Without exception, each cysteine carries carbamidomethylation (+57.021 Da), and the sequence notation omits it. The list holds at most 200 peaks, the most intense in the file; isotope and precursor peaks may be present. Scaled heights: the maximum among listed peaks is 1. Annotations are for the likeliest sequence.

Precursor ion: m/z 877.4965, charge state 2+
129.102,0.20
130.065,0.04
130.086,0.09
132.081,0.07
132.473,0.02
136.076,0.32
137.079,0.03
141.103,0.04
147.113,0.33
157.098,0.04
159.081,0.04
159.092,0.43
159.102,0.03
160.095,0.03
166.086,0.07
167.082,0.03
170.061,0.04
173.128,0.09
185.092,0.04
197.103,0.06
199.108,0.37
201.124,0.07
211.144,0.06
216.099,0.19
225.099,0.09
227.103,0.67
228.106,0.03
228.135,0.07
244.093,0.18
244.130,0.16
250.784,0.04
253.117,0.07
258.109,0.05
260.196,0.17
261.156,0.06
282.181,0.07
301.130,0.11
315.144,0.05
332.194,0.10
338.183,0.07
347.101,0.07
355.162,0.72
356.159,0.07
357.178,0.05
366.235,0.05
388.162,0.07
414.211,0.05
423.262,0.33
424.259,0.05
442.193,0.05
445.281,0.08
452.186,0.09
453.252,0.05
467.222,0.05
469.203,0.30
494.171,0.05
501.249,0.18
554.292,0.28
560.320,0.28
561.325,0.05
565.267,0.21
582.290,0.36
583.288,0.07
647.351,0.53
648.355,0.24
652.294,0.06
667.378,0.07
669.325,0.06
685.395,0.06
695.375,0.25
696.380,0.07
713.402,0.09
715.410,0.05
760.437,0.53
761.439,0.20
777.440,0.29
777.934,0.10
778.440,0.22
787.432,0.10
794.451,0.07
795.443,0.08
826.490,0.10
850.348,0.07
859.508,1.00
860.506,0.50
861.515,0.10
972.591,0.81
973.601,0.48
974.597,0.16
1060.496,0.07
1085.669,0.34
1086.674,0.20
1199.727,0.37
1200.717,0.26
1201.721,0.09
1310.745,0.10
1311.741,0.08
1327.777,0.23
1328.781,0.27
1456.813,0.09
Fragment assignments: y1+ at 147.113, y2+ at 260.196, y3+ at 423.262, y4+ at 560.320, y5+ at 647.351, y6+ at 760.437, y7+ at 859.508, y8+ at 972.591, y9+ at 1085.669, y10+ at 1199.727, y11+ at 1327.777, y12+ at 1456.813, y13++ at 777.440, b2+ at 201.124, b6+ at 669.325, y1-H2O+ at 129.102, y1-NH3+ at 130.086, y11-NH3+ at 1310.745, b6-NH3+ at 652.294, b14-H2O++ at 795.443, a2+ at 173.128, internal-SP-CO at 157.098, internal-SP-H2O at 167.082, internal-SP at 185.092, internal-SH-CO at 197.103, internal-PE-CO at 199.108, internal-SH at 225.099, internal-PE at 227.103, internal-NL at 228.135, internal-EQ at 258.109, internal-HY at 301.130, internal-LSH at 338.183, internal-PEQ at 355.162, internal-SHY at 388.162, internal-HYL at 414.211, internal-SPEQ at 442.193, internal-PEQN at 469.203, internal-LSHY at 501.249, internal-PEQNL at 582.290, internal-PEQNLI at 695.375, imm Y at 136.076, imm Y isotope at 137.079, internal-PE isotope at 228.106, y4+ isotope at 561.325, internal-PEQNL isotope at 583.288, y5+ isotope at 648.355, internal-PEQNLI isotope at 696.380, y6+ isotope at 761.439, y7+ isotope at 860.506, y7+ 2nd isotope at 861.515, y8+ isotope at 973.601, y8+ 2nd isotope at 974.597, y9+ isotope at 1086.674, y11-NH3+ isotope at 1311.741, y11+ isotope at 1328.781
Peptide call: LSPEQNLIVLSHYLK, 0.99
Formula: C81H132N20O23
Calculated monoisotopic mass: 1752.9774 Da
Matched intensity: 75%

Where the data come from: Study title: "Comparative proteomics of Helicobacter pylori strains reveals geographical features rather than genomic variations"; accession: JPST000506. Recorded for this sample: organism: Helicobacter pylori. Proteolysis was carried out with trypsin.